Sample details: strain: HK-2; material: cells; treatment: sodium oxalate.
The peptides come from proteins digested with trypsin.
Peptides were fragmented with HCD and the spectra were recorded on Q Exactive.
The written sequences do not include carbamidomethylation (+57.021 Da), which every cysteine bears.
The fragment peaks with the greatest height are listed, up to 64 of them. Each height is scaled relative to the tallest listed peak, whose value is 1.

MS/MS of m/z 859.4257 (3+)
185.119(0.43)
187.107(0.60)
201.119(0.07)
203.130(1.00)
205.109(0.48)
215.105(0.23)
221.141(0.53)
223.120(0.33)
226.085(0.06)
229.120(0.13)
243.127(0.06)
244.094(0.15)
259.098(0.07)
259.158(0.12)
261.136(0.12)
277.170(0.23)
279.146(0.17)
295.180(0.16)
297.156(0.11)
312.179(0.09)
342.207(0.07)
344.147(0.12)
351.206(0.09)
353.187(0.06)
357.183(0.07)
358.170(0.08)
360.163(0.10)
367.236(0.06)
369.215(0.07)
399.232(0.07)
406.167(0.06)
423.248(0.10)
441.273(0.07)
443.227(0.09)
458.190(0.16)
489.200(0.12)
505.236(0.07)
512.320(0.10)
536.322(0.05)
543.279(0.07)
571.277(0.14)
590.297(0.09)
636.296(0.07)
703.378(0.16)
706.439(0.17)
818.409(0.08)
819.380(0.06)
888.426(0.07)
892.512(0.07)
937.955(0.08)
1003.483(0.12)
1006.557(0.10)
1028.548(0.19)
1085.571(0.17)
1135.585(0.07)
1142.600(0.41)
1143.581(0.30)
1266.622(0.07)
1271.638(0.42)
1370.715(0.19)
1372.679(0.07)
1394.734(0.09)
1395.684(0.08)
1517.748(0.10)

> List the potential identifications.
{"DVENIMVEEFVEGGPLDLFMHR": 0.99}

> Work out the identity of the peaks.
a2: 187.11
b2: 215.11
internal-EGG-18: 226.09
internal-EGG: 244.09
y2: 312.18
b3: 344.15
internal-ENI: 357.18
internal-MVE: 360.16
internal-EEF: 406.17
y3: 443.23
b4: 458.19
internal-VEEF: 505.24
y9^2+: 543.28
b5: 571.28
y4: 590.30
y5: 703.38
y6: 818.41
y15^2+: 888.43
y16^2+: 937.96
y17^2+: 1003.48
y8: 1028.55
y9: 1085.57
y10: 1142.60
y11: 1271.64
y12: 1370.72
y13: 1517.75
Probable co-eluting peptide: LDLVAIPDFEAGAMENWGLLTFR (3+), giving b2 229.12, b3 342.21, b4 441.27, y4 536.32, y7 892.51, y8 1006.56